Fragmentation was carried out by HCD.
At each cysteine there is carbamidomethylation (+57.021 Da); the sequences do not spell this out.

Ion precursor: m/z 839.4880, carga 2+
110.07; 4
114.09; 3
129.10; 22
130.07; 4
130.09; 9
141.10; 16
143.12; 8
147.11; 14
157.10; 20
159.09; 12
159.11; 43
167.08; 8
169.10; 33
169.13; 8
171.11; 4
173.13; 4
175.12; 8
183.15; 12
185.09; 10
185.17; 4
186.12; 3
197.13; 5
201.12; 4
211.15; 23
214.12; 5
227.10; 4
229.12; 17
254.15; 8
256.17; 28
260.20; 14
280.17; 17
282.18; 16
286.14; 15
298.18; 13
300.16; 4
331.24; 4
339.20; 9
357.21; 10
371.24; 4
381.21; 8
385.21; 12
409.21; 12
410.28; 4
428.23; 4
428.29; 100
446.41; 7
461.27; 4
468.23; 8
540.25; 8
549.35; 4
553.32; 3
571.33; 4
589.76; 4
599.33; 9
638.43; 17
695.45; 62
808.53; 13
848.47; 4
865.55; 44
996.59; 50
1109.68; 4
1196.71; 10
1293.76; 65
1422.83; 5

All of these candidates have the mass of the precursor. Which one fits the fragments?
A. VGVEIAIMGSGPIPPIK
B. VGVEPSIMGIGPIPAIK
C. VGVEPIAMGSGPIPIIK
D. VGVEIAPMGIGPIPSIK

Answer: B

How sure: 0.99
Annotated peaks: 129.10 [a2] | 130.09 [y1-17] | 141.10 [PA-28 internal] | 143.12 [GI-28 internal] | 147.11 [y1] | 157.10 [b2] | 167.08 [PS-18 internal] | 169.10 [PA internal] | 171.11 [GI internal] | 173.13 [SI-28 internal] | 183.15 [PI-28 internal] | 185.09 [PS internal] | 201.12 [SI internal] | 211.15 [PI internal] | 227.10 [EP internal] | 229.12 [VE internal] | 256.17 [b3] | 260.20 [y2] | 280.17 [PSI-18 internal] | 282.18 [IPA internal] | 286.14 [GVE internal] | 298.18 [PSI internal] | 331.24 [y3] | 357.21 [a4] | 385.21 [b4] | 410.28 [y4-18] | 428.29 [y4] | 599.33 [PSIMGI internal] | 638.43 [y6] | 695.45 [y7] | 808.53 [y8] | 865.55 [y9] | 996.59 [y10] | 1109.68 [y11] | 1196.71 [y12] | 1293.76 [y13]